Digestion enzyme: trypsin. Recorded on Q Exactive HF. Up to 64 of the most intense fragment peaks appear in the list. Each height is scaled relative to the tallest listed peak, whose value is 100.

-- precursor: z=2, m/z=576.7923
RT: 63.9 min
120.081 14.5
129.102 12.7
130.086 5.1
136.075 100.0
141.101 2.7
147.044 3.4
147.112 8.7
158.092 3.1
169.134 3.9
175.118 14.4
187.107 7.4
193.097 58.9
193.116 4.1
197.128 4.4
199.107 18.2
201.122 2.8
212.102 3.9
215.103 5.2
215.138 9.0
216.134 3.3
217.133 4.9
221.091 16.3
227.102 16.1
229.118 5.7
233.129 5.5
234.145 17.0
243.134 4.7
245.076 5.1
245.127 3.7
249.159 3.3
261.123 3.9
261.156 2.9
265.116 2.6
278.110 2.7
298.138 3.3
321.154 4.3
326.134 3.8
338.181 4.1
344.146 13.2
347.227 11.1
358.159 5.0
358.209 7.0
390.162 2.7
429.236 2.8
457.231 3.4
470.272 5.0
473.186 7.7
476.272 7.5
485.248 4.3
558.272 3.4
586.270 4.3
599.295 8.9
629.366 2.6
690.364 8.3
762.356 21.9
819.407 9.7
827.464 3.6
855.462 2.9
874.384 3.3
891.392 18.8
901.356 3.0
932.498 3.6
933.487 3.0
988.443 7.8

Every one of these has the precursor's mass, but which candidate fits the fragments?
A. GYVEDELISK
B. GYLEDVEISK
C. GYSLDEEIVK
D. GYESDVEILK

Answer: B
Matched b and y ions by option: 5 for A, 8 for B, 3 for C and 3 for D.

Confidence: 0.99
Ion assignments: 136.075 = immonium Y, 193.097 = a2, 234.145 = y2, 221.091 = b2, 344.146 = EDV internal, 129.102 = y1-18, 347.227 = y3, 819.407 = y7, 215.138 = LE-28 internal, 147.112 = y1, 690.364 = y6, 473.186 = EDVE internal, 476.272 = y4, 187.107 = DV-28 internal, 229.118 = VE internal, 215.103 = DV internal, 130.086 = y1-17, 245.076 = ED internal, 358.159 = LED internal, 243.134 = LE internal, 326.134 = EDV-18 internal, 932.498 = y8, 457.231 = LEDV internal, 216.134 = y2-18, 201.122 = IS internal, 429.236 = VEIS internal
Apparently also in the isolation window: YPEYNFYR, 2+, precursor 576.26. Ions: 175.118 = y1, 261.123 = b2, 338.181 = y2, 390.162 = b3, 485.248 = y3, 599.295 = y4, 762.356 = y5, 891.392 = y6, 988.443 = y7